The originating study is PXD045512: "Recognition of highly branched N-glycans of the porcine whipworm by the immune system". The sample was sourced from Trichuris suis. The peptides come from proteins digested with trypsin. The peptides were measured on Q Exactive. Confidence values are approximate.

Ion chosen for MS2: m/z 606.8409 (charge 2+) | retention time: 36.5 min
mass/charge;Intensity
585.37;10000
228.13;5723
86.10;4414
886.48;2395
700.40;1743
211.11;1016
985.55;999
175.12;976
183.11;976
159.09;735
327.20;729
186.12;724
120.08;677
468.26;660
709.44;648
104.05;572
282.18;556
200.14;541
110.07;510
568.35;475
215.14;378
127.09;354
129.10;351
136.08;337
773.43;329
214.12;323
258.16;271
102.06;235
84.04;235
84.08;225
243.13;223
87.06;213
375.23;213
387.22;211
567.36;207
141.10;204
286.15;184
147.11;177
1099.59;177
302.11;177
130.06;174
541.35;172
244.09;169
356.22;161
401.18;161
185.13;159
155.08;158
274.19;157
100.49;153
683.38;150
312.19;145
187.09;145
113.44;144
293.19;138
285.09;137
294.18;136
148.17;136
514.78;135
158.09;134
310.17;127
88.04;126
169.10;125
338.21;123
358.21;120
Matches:
1. LNVWDPLTVR (99%)
Mods: none
Elemental formula: C56H89N15O15
Calculated mass: 1211.6663 Da
Matched intensity: 78%
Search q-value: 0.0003
Neutral mass: 1211.667 Da
Order taken from the database: P6-L7
Marked peaks:
175.12 → y(1)
274.19 → y(2)
375.23 → y(3)
585.37 → y(5)
293.19 → y(5)++
700.40 → y(6)
886.48 → y(7)
985.55 → y(8)
1099.59 → y(9)
228.13 → b(2)
327.20 → b(3)
158.09 → y(1)-NH3
358.21 → y(3)-NH3
567.36 → y(5)-H2O
568.35 → y(5)-NH3
683.38 → y(6)-NH3
211.11 → b(2)-NH3
310.17 → b(3)-NH3
200.14 → a(2)
186.12 → int(NV-CO)
214.12 → int(NV)
215.14 → int(LT)
258.16 → int(VW-CO)
286.15 → int(VW)
294.18 → int(PLT-H2O)
302.11 → int(WD)
312.19 → int(PLT)
401.18 → int(VWD)
86.10 → Imm-L/I
87.06 → Imm-N
88.04 → Imm-D
159.09 → Imm-W